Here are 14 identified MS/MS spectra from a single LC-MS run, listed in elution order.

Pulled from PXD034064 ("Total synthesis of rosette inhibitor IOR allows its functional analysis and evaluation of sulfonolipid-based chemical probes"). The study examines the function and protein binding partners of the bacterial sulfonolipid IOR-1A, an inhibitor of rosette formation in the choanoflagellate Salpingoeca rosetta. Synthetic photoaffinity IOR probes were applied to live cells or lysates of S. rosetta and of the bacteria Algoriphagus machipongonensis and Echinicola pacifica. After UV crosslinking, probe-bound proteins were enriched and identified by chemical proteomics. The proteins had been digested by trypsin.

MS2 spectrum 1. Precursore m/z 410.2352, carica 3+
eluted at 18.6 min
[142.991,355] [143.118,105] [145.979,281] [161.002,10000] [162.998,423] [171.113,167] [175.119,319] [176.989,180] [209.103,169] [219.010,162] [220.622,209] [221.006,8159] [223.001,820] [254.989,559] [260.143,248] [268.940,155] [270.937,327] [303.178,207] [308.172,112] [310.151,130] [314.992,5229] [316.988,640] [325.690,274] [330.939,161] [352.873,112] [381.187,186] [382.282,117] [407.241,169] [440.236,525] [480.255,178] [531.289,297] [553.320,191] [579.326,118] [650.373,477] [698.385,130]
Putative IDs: {"ATHAVVPLHQR": 0.90}
Mods: none | Error: +0.1 ppm | Bonds covered: 9 of 10 | Protein match: Kinesin motor domain-containing protein (PTSG_00960, F2TXZ8) | Order taken from the database: A1-T2
Ion assignments: {"y1 +R": 175.12, "y2 +Q": 303.18, "y3 +H": 440.24, "y3^2": 220.62, "y4 +L": 553.32, "y5 +P": 650.37, "y5^2": 325.69, "y9^3": 352.87, "b3 +ATH": 310.15, "b4 +A": 381.19, "b5 +V": 480.26, "b6 +V": 579.33}

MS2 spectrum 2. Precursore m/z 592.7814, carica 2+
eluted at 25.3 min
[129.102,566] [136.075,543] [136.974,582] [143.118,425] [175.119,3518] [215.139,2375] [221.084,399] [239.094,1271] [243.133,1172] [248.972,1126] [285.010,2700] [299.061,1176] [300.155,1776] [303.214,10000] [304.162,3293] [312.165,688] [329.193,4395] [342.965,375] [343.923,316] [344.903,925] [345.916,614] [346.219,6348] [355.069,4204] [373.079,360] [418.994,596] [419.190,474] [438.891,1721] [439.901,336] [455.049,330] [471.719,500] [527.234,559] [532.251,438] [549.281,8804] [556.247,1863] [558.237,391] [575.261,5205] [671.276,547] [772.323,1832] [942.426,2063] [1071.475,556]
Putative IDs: {"LEGLTDHDER": 0.99}
Mods: none | Error: +1.1 ppm | Bonds covered: 9 of 9 | Protein match: Dynein heavy chain, cytoplasmic (PTSG_05192, F2UAS2) | Order taken from the database: none
Ion assignments: {"y1 +R": 175.12, "y2 +E": 304.16, "y3 +D": 419.19, "y4 +H": 556.25, "y5 +D": 671.28, "y6 +T": 772.32, "y8 +GL": 942.43, "y8^2": 471.72, "y9 +E": 1071.48, "b2 +LE": 243.13, "b3 +G": 300.16, "y9-18^2": 527.23, "a2": 215.14}

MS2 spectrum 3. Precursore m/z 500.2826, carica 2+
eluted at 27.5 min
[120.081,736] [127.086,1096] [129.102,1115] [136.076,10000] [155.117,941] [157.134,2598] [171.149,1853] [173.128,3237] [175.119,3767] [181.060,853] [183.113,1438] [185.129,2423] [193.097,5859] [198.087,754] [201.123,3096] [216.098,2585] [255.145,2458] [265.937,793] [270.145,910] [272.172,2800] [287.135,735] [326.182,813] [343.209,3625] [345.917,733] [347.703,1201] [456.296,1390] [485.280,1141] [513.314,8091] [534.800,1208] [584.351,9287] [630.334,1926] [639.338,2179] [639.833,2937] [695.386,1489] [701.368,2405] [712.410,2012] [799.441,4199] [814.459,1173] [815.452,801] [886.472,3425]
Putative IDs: {"LSSQAGIAPR": 0.99}
Mods: none | Error: -0.2 ppm | Bonds covered: 9 of 9 | Protein match: Kinesin motor domain-containing protein (PTSG_00960, F2TXZ8) | Order taken from the database: none
Ion assignments: {"y1 +R": 175.12, "y2 +P": 272.17, "y3 +A": 343.21, "y4 +I": 456.30, "y5 +G": 513.31, "y6 +A": 584.35, "y7 +Q": 712.41, "y8 +S": 799.44, "y9 +S": 886.47, "b2 +LS": 201.12, "y2-17": 255.15, "y3-17": 326.18, "y7-17": 695.39, "b2-18": 183.11, "b3-18": 270.15, "a2": 173.13, "internal-IA-28": 157.13, "internal-IA": 185.13, "internal-SQ-18": 198.09, "internal-SQ": 216.10, "internal-SQA": 287.14}

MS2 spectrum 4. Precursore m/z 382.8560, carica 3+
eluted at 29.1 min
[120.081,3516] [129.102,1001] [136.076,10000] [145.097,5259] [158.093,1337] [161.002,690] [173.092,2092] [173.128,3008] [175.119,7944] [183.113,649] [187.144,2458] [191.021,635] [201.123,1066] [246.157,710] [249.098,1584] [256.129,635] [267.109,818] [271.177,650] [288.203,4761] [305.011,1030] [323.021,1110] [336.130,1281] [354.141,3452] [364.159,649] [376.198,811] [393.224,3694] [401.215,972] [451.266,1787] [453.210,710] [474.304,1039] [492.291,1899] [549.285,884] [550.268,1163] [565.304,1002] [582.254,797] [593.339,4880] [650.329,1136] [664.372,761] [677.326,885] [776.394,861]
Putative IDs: {"SEHVENYLR": 0.99}
Mods: none | Error: -0.3 ppm | Bonds covered: 6 of 8 | Protein match: Nucleolar GTP-binding protein 2 (PTSG_06701, F2UEJ4) | Order taken from the database: S1-H3
Ion assignments: {"y1 +R": 175.12, "y2 +L": 288.20, "y3 +Y": 451.27, "y4 +N": 565.30, "b3 +SEH": 354.14, "b4 +V": 453.21, "b5 +E": 582.25, "y1-17": 158.09, "y2-17": 271.18, "y5-17": 677.33, "y6-17": 776.39, "b3-18": 336.13, "internal-EH-18": 249.10, "internal-EH": 267.11, "Imm-Y": 136.08}

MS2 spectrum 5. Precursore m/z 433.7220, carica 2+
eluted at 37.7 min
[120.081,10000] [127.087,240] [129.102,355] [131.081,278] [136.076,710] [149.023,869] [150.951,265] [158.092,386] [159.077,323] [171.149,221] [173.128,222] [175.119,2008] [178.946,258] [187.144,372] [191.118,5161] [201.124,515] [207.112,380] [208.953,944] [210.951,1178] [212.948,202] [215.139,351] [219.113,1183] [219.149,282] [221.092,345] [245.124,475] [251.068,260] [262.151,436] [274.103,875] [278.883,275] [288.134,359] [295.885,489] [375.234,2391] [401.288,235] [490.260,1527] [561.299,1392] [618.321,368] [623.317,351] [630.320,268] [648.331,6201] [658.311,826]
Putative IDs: {"AFSADLSR": 0.99}
Mods: none | Error: +0.1 ppm | Bonds covered: 6 of 7 | Protein match: Myosin (PTSG_03041, F2U432) | Order taken from the database: A1-F2
Ion assignments: {"y1 +R": 175.12, "y2 +S": 262.15, "y3 +L": 375.23, "y4 +D": 490.26, "y5 +A": 561.30, "y6 +S": 648.33, "b2 +AF": 219.11, "y1-17": 158.09, "y2-17": 245.12, "y6-18": 630.32, "b3-18": 288.13, "a2": 191.12, "internal-SA-28": 131.08, "internal-SA": 159.08, "internal-LS-28": 173.13, "internal-LS": 201.12, "internal-SAD": 274.10, "Imm-F": 120.08}

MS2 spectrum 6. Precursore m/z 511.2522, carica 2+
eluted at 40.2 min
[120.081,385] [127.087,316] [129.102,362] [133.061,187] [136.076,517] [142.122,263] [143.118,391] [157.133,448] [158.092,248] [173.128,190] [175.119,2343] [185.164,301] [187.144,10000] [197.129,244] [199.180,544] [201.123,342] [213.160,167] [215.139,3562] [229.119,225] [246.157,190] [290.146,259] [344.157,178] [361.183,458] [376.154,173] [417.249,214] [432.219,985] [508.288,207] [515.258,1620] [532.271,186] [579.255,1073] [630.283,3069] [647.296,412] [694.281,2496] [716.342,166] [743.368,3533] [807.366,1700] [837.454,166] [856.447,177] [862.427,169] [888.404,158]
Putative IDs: {"TLIDM[Oxidation]AADR": 0.99}
Mods: oxidation on M5 | Error: -1.1 ppm | Bonds covered: 7 of 8 | Protein match: Ribonucleoside-diphosphate reductase (PTSG_01558, F2U0P8) | Order taken from the database: T1-L2
Ion assignments: {"y1 +R": 175.12, "y2 +D": 290.15, "y3 +A": 361.18, "y4 +A": 432.22, "y5 +M[Oxidation]": 579.26, "y6 +D": 694.28, "y7 +I": 807.37, "b2 +TL": 215.14, "y1-17": 158.09, "y3-17": 344.16, "y5-64": 515.26, "y6-64": 630.28, "y7-64": 743.37, "y8-64": 856.45, "b2-18": 197.13, "a2": 187.14, "internal-ID-28": 201.12, "internal-ID": 229.12, "internal-IDM[Oxidation]": 376.15}

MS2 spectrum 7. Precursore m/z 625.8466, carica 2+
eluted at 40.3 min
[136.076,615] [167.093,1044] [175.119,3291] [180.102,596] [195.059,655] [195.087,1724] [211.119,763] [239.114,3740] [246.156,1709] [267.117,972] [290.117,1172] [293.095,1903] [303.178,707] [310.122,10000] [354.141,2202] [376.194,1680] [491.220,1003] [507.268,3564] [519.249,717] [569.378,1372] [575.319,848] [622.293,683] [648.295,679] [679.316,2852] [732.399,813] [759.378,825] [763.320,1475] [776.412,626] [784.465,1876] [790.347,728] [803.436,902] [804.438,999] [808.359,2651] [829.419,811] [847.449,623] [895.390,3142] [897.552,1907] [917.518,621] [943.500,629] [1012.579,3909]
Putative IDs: {"THDLSQPALIR": 0.99}
Mods: none | Error: +0.6 ppm | Bonds covered: 6 of 10 | Protein match: Exportin-T (PTSG_00011, F2TV99) | Order taken from the database: S5-Q6, P7-I10
Ion assignments: {"y1 +R": 175.12, "y5": 569.38, "y7 +SQ": 784.47, "y8 +L": 897.55, "y9 +D": 1012.58, "y10^2 +H": 575.32, "b2 +TH": 239.11, "b3 +D": 354.14, "a2": 211.12}

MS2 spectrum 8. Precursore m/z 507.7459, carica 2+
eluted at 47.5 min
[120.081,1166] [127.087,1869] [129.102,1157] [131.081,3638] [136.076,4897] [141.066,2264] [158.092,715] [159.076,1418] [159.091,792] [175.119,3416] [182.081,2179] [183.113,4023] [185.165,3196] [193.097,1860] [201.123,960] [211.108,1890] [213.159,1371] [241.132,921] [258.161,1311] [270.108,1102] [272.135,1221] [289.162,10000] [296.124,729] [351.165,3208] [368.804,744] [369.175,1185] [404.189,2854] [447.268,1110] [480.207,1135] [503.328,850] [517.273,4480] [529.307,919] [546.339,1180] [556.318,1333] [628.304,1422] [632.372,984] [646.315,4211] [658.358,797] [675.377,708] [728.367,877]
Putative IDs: {"[Gln->pyro-Glu]-QVGTELDNR": 0.99}
Mods: cyclisation to pyroglutamate on the N-terminus | Error: -0.5 ppm | Bonds covered: 6 of 8 | Protein match: 6-phosphofructokinase (PTSG_05032, F2U9B3) | Order taken from the database: Q1-V2, G3-T4
Ion assignments: {"y1 +R": 175.12, "y2 +N": 289.16, "y3 +D": 404.19, "y4 +L": 517.27, "y5 +E": 646.32, "b2 +[Gln->pyro-Glu]-QV": 211.11, "b4 +GT": 369.18, "y1-17": 158.09, "y2-17": 272.14, "y5-18": 628.30, "b2-18": 193.10, "b4-18": 351.17, "b5-18": 480.21, "a2": 183.11, "internal-GT-28": 131.08, "internal-GT-18": 141.07, "internal-GT": 159.08}

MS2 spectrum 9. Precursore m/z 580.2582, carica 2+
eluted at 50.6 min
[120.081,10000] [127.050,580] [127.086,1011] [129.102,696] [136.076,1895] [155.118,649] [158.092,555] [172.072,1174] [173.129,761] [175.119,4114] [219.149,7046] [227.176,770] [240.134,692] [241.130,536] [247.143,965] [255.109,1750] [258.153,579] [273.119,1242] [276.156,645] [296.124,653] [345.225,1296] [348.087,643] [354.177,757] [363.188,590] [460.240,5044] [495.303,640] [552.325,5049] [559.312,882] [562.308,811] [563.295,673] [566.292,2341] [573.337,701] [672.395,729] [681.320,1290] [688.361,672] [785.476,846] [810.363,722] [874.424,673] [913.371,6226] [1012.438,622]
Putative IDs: {"FVCEDVYER": 0.90}
Protein match: Small ribosomal subunit protein eS1 (PTSG_09619, F2ULI5)
Ion assignments: {"y1 +R": 175.12, "y4 +VYE": 566.29, "y5 +D": 681.32, "y6 +E": 810.36, "y7 +C": 913.37, "y8 +V": 1012.44, "b2 +FV": 247.14, "y1-17": 158.09, "a2": 219.15, "internal-CED": 348.09, "Imm-F": 120.08, "Imm-Y": 136.08}
Likely interfering peptide: GNTVLIVPSEK, charge 2, m/z 578.83; its peaks: b2 172.07, b3 273.12, y2 276.16, y3 363.19, y4 460.24, y5 559.31, y6 672.40, y7 785.48

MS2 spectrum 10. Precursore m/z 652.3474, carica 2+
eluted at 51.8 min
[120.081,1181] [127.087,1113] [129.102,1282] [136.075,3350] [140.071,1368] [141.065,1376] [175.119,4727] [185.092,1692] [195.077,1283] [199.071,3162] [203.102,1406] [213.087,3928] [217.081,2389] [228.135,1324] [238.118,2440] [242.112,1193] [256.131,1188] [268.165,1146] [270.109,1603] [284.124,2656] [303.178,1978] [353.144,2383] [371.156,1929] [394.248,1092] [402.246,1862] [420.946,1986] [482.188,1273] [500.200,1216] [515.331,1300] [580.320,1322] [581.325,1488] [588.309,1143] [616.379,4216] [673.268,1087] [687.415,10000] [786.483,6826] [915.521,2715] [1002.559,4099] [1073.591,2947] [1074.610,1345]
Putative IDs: {"ETASEVATLVQR": 0.99}
Mods: none | Error: +1.8 ppm | Bonds covered: 10 of 11 | Protein match: AP-2 complex subunit alpha (PTSG_08542, F2UJZ7) | Order taken from the database: E1-T2
Ion assignments: {"y1 +R": 175.12, "y2 +Q": 303.18, "y3 +V": 402.25, "y4 +L": 515.33, "y5 +T": 616.38, "y6 +A": 687.42, "y7 +V": 786.48, "y8 +E": 915.52, "y9 +S": 1002.56, "y10 +A": 1073.59, "b2-18": 213.09, "b3-18": 284.12, "b4-18": 371.16, "b5-18": 500.20, "a2": 203.10, "internal-SE-18": 199.07, "internal-SE": 217.08, "internal-VQ": 228.14}

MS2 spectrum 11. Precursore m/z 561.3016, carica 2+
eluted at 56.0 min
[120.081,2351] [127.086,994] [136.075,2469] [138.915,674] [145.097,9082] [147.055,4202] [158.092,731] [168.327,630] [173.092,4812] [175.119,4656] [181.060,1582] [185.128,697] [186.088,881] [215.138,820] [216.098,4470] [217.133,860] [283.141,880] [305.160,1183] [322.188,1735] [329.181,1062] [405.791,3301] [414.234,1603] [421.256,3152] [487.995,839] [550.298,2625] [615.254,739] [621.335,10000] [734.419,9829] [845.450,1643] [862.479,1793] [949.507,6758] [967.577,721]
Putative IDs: {"TASQLAEVFR": 0.99}
Mods: none | Error: +0.9 ppm | Bonds covered: 8 of 9 | Protein match: Protein transport protein Sec24C (PTSG_12763, F2UK84) | Order taken from the database: T1-A2
Ion assignments: {"y1 +R": 175.12, "y2 +F": 322.19, "y3 +V": 421.26, "y4 +E": 550.30, "y5 +A": 621.34, "y6 +L": 734.42, "y7 +Q": 862.48, "y8 +S": 949.51, "b2 +TA": 173.09, "y1-17": 158.09, "y2-17": 305.16, "y7-17": 845.45, "a2": 145.10, "internal-LA": 185.13, "internal-SQ": 216.10, "internal-SQL": 329.18, "Imm-F": 120.08}

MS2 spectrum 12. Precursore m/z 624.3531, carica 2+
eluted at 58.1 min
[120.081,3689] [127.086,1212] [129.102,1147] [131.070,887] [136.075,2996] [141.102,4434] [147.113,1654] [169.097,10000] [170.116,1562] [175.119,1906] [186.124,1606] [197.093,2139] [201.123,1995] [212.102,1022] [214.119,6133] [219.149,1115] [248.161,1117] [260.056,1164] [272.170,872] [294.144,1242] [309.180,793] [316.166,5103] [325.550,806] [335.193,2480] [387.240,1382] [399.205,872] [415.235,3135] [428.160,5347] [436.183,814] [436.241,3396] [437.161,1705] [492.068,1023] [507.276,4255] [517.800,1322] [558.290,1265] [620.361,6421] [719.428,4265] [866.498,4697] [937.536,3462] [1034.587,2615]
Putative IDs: {"VNPAFVIATSTK": 0.99}
Mods: none | Error: -0.4 ppm | Bonds covered: 10 of 11 | Protein match: 60S ribosomal protein L6 (PTSG_06249, F2UCD2) | Order taken from the database: V1-N2
Ion assignments: {"y1 +K": 147.11, "y2 +T": 248.16, "y3 +S": 335.19, "y4 +T": 436.24, "y5 +A": 507.28, "y6 +I": 620.36, "y7 +V": 719.43, "y8 +F": 866.50, "y9 +A": 937.54, "y10 +P": 1034.59, "y10^2": 517.80, "b2 +VN": 214.12, "y1-18": 129.10, "b2-17": 197.09, "b3-17": 294.14, "a2": 186.12, "internal-PA-28": 141.10, "internal-PA": 169.10, "internal-NP": 212.10, "internal-PAF": 316.17, "internal-PAFV": 415.24, "Imm-F": 120.08}

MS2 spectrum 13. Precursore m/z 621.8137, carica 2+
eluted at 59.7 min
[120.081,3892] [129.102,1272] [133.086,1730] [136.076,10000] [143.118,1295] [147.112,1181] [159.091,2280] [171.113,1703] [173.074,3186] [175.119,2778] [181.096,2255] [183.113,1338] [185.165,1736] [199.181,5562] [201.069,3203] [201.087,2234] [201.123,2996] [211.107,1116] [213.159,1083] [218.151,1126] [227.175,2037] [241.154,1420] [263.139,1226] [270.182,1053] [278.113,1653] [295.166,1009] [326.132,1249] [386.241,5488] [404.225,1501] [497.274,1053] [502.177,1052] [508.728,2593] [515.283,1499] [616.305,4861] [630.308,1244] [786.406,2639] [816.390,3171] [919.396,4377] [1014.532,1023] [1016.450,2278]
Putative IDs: {"ILPCWDEPAAK": 0.90}
Protein match: Aminopeptidase (PTSG_02947, F2U3T3)
Ion assignments: {"y1 +K": 147.11, "y2 +A": 218.15, "y4 +PA": 386.24, "y5 +E": 515.28, "y6 +D": 630.31, "y7 +W": 816.39, "y8 +C": 919.40, "y9 +P": 1016.45, "y9^2": 508.73, "b2 +IL": 227.18, "y1-18": 129.10, "y2-17": 201.12, "y5-18": 497.27, "a2": 199.18, "internal-PCWD": 502.18, "Imm-W": 159.09}

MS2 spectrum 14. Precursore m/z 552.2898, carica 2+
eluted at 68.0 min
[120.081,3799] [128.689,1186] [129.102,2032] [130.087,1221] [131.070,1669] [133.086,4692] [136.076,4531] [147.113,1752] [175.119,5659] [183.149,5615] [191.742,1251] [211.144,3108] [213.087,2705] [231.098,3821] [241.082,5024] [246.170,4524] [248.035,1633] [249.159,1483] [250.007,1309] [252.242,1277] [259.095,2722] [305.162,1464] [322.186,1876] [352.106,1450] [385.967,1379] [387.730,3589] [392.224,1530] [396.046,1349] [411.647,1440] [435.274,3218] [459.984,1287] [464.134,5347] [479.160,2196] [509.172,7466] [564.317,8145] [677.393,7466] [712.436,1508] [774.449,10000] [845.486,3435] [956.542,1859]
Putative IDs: {"EEAPLELFR": 0.99}
Mods: none | Error: -0.7 ppm | Bonds covered: 7 of 8 | Protein match: HEAT repeat-containing protein 2 (PTSG_02038, F2TZP6) | Order taken from the database: none
Ion assignments: {"y1 +R": 175.12, "y2 +F": 322.19, "y3 +L": 435.27, "y4 +E": 564.32, "y5 +L": 677.39, "y6 +P": 774.45, "y6^2": 387.73, "y7 +A": 845.49, "b2 +EE": 259.10, "y2-17": 305.16, "b2-18": 241.08, "a2": 231.10, "internal-PL-28": 183.15, "internal-PL": 211.14, "Imm-F": 120.08}